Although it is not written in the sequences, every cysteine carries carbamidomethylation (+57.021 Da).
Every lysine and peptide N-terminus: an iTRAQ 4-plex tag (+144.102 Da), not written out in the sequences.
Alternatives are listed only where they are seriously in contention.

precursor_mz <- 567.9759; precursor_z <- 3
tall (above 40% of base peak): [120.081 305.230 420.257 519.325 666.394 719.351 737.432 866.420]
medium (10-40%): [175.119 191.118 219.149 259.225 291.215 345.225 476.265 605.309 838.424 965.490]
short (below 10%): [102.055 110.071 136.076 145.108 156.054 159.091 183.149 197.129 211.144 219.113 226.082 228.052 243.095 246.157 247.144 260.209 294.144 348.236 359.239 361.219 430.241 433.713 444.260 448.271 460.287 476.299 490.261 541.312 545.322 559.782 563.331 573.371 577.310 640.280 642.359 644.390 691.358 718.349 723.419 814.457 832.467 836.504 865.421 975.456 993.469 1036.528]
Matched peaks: none
Peptide call: not identified

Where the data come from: The analysed material came from Mus musculus. Proteins were proteolysed with trypsin. The instrument used was Q Exactive.